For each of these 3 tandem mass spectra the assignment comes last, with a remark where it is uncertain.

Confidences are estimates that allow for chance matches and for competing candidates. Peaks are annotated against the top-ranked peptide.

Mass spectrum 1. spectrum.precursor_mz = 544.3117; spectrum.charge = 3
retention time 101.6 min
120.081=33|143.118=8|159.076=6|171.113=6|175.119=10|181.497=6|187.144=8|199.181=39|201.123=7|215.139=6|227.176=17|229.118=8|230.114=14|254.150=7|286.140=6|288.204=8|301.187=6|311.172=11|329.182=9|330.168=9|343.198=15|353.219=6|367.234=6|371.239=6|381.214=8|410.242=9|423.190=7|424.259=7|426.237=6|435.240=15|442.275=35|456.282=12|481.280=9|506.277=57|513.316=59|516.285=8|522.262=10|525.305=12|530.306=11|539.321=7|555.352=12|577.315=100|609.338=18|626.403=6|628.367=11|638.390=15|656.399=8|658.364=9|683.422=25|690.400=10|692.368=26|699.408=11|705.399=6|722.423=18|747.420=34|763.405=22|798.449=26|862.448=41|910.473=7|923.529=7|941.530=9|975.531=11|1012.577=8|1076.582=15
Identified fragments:
* 175.119 = y1
* 288.204 = y2
* 435.240 = y3
* 506.277 = y4
* 577.315 = y5
* 690.400 = y6
* 747.420 = y7
* 862.448 = y8
* 975.531 = y9
* 1076.582 = y10
* 227.176 = b2
* 456.282 = b5
* 555.352 = b6
* 656.399 = b7
* 941.530 = b10
* 371.239 = y3-CH4SO
* 442.275 = y4-CH4SO
* 513.316 = y5-CH4SO
* 626.403 = y6-CH4SO
* 683.422 = y7-CH4SO
* 798.449 = y8-CH4SO
* 1012.577 = y10-CH4SO
* 367.234 = b4-H2O
* 638.390 = b7-H2O
* 923.529 = b10-H2O
* 199.181 = a2
* 143.118 = int AV-CO
* 159.076 = int SA
* 171.113 = int AV
* 187.144 = int TL-CO
* 201.123 = int LS
* 215.139 = int TL
* 229.118 = int LD
* 230.114 = int SAA
* 286.140 = int LDG
* 329.182 = int SAAV
* 330.168 = int TLD
* 343.198 = int LSAA
Proposed sequence: ILSAAVTLDGLAAM[+15.9949]LR (very strong)
Looks chimeric with: NPVVAQLFAGIVM[+15.9949]EK (3+), giving b3 311.172, b4 410.242, y3 423.190, b5 481.280, y4 522.262, b6 609.338, y6 692.368, b7 722.423, y7 763.405, y8 910.473

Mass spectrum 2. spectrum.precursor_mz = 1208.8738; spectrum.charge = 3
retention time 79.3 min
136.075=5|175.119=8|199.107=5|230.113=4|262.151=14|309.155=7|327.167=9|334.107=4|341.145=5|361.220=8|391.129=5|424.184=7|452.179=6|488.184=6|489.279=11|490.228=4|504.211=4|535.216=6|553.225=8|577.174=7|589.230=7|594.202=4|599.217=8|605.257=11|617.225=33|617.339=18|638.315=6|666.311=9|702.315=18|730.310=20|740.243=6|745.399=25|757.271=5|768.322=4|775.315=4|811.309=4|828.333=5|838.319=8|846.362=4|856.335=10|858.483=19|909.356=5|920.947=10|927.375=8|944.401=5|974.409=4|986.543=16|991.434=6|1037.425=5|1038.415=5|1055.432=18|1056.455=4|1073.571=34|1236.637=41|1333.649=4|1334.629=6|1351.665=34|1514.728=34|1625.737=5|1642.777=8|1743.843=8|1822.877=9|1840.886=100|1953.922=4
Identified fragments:
* 175.119 = y1
* 262.151 = y2
* 361.220 = y3
* 489.279 = y4
* 617.339 = y5
* 745.399 = y6
* 858.483 = y7
* 986.543 = y8
* 1073.571 = y9
* 1236.637 = y10
* 1351.665 = y11
* 1514.728 = y12
* 1642.777 = y13
* 1743.843 = y14
* 1840.886 = y15
* 920.947 = y15++
* 594.202 = b6
* 757.271 = b7
* 856.335 = b8
* 927.375 = b9
* 1055.432 = b10
* 1333.649 = y11-H2O
* 1334.629 = y11-NH3
* 1822.877 = y15-H2O
* 577.174 = b6-NH3
* 740.243 = b7-NH3
* 838.319 = b8-H2O
* 909.356 = b9-H2O
* 991.434 = b10-CH4SO
* 1037.425 = b10-H2O
* 1038.415 = b10-NH3
* 199.107 = int PT
* 230.113 = int TQ
* 309.155 = int PTQ-H2O
* 327.167 = int PTQ
* 334.107 = int GM[+15.9949]E
* 341.145 = int PEGG
* 391.129 = int EGGM[+15.9949]
* 488.184 = int PEGGM[+15.9949]
* 490.228 = int PTQY
* 605.257 = int PTQYD
* 617.225 = int PEGGM[+15.9949]E
* 768.322 = int PTQYDY
* 136.075 = imm. Y
Proposed sequence: MGSM[+15.9949]GNYVAQPEGGM[+15.9949]EIPTQYDYSQLQQQVSR (weak); or M[+15.9949]GSMGNYVAQPEGGM[+15.9949]EIPTQYDYSQLQQQVSR (weak)
Positional isomers that this scan does not fully resolve.

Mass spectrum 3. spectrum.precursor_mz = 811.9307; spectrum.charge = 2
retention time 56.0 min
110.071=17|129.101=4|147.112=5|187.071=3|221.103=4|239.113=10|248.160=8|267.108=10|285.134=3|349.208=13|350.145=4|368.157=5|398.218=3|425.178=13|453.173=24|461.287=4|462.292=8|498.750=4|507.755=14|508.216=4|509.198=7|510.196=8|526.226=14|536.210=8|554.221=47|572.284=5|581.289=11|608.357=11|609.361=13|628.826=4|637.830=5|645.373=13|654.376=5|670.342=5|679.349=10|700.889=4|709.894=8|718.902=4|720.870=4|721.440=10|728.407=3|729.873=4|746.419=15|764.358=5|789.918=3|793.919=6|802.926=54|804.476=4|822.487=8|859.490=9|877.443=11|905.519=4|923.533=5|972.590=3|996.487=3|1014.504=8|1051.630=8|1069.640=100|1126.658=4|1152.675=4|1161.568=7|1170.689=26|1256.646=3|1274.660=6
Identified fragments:
* 147.112 = y1
* 248.160 = y2
* 349.208 = y3
* 462.292 = y4
* 609.361 = y5
* 746.419 = y6
* 972.590 = y8
* 1069.640 = y9
* 1170.689 = y10
* 654.376 = y11++
* 718.902 = y12++
* 187.071 = b2
* 453.173 = b4
* 554.221 = b5
* 764.358 = b7
* 877.443 = b8
* 1014.504 = b9
* 507.755 = b9++
* 1161.568 = b10
* 581.289 = b10++
* 1274.660 = b11
* 637.830 = b11++
* 129.101 = y1-H2O
* 728.407 = y6-H2O
* 1051.630 = y9-H2O
* 1152.675 = y10-H2O
* 645.373 = y11-H2O++
* 709.894 = y12-H2O++
* 536.210 = b5-H2O
* 996.487 = b9-H2O
* 498.750 = b9-H2O++
* 572.284 = b10-H2O++
* 1256.646 = b11-H2O
* 628.826 = b11-H2O++
* 679.349 = b12-H2O++
* 729.873 = b13-H2O++
* 425.178 = a4
* 526.226 = a5
* 802.926 = prec-H2O++
* 221.103 = int HT-H2O
* 239.113 = int HT
* 267.108 = int EH
* 285.134 = int HF
* 350.145 = int EHT-H2O
* 368.157 = int EHT
* 398.218 = int IHF
* 461.287 = int PIIH
* 608.357 = int PIIHF
* 721.440 = int PIIHFL
* 110.071 = imm. H
Proposed sequence: GEEHTPIIHFLTTK (very strong)

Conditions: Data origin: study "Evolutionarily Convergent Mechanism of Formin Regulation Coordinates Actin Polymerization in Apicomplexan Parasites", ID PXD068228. The material is from Toxoplasma gondii ME49. Digestion of the proteins employed trypsin. Spectra from Orbitrap Eclipse.